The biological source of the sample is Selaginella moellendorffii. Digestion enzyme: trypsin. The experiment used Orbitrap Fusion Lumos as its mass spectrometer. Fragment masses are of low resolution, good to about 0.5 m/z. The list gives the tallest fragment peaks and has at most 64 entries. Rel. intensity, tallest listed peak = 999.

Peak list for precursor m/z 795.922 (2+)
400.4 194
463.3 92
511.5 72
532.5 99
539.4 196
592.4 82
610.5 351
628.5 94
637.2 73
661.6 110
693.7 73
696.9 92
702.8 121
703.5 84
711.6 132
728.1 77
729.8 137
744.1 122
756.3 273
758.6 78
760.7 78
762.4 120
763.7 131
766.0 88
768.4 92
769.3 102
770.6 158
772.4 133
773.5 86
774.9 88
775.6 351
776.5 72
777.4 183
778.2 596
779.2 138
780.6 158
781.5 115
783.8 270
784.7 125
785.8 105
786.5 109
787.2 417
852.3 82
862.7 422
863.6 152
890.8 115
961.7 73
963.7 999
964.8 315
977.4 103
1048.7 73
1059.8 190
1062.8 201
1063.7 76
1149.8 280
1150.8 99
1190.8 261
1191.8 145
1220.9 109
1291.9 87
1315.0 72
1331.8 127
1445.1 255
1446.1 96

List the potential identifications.
SVIAASVTSNEGSQLK
Certainty: secure

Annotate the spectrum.
532.5 -> y5; 661.6 -> y6; 775.6 -> y7; 862.7 -> y8; 963.7 -> y9; 1062.8 -> y10; 1149.8 -> y11; 1220.9 -> y12; 1291.9 -> y13; 628.5 -> b7; 729.8 -> b8; 1059.8 -> b11; 1331.8 -> b14; 1445.1 -> b15; 758.6 -> y7-17; 511.5 -> b6-18; 711.6 -> b8-18; 1315.0 -> b14-17; 610.5 -> b7-18 or y12^2; 787.2 -> p-18^2; 776.5 -> y7 isotope; 863.6 -> y8 isotope; 964.8 -> y9 isotope; 1063.7 -> y10 isotope; 1150.8 -> y11 isotope; 1446.1 -> b15 isotope